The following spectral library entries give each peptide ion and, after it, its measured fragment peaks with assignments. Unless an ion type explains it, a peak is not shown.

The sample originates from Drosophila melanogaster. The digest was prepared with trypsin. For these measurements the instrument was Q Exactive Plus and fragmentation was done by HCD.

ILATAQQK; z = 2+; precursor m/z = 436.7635
74.06	5	imm(T)
84.05	2	imm(Q-NH3)
84.08	11	imm(K-NH3)
86.10	100	imm(L/I)
101.07	2	imm(Q)
129.10	14	y(1)-H2O
130.09	2	y(1)-NH3
147.11	4	y(1)
173.09	2	int. AT
199.18	62	a(2)
227.18	31	b(2)
257.12	2	int. QQ
257.16	2	y(2)-H2O
258.15	2	y(2)-NH3
275.17	4	y(2)
298.21	2	b(3)
314.68	1	y(6)-H2O^2+
371.22	2	y(7)-H2O^2+
380.22	2	y(7)^2+
385.22	2	y(3)-H2O
386.20	1	y(3)-NH3
403.23	1	y(3)
474.27	5	y(4)
575.31	9	y(5)
628.34	3	y(6)-H2O
629.33	2	y(6)-NH3
646.35	55	y(6)
759.44	10	y(7)
Probability correct: 99%

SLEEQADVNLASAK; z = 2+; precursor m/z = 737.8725
102.06	7	imm(E)
129.10	28	y(1)-H2O
130.09	7	y(1)-NH3
147.11	18	y(1)
173.13	100	a(2)
200.10	5	int. QA
201.12	77	b(2)
218.15	13	y(2)
228.13	6	int. NL
231.10	9	int. EE-CO
240.10	10	int. EQ-H2O
241.08	19	int. EE-H2O
243.13	5	int. LE
258.11	5	int. EQ
259.09	25	int. EE
305.18	22	y(3)
330.17	28	b(3)
369.14	24	int. EEQ-H2O
376.22	18	y(4)
387.15	6	int. EEQ
459.21	17	b(4)
489.30	9	y(5)
499.77	8	y(10)-H2O^2+
508.77	6	y(10)^2+
603.35	24	y(6)
702.41	21	y(7)
728.87	5	prec-H2O^2+
817.44	54	y(8)
888.48	80	y(9)
999.51	13	y(10)-NH3
1016.54	42	y(10)
1127.57	6	y(11)-H2O
1145.58	43	y(11)
1274.62	14	y(12)
Probability correct: 99%

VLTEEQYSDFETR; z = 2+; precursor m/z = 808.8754
120.08	6	imm(F)
136.08	7	imm(Y)
175.12	24	y(1)
185.16	93	a(2)
203.10	18	int. TE-CO
213.09	14	int. TE-H2O
213.16	81	b(2)
215.14	8	int. LT
231.10	40	int. TE
240.10	8	int. EQ-H2O
258.11	10	int. EQ
259.09	7	int. EE
276.17	35	y(2)
296.20	14	b(3)-H2O
314.21	25	b(3)
360.14	23	int. TEE
405.21	15	y(3)
425.24	17	b(4)-H2O
443.25	8	b(4)
459.21	8	y(7)^2+
488.20	11	int. TEEQ
552.28	39	y(4)
554.28	10	b(5)-H2O
572.30	6	b(5)
667.30	25	y(5)
693.79	9	y(11)-H2O^2+
700.35	6	b(6)
702.80	7	y(11)^2+
750.34	9	y(12)-H2O^2+
754.34	87	y(6)
799.87	16	prec-H2O^2+
917.40	100	y(7)
1027.45	7	y(8)-H2O
1028.43	17	y(8)-NH3
1045.46	67	y(8)
1156.50	8	y(9)-H2O
1174.50	72	y(9)
1303.54	38	y(10)
1387.58	8	y(11)-NH3
1404.59	80	y(11)
Probability correct: 99%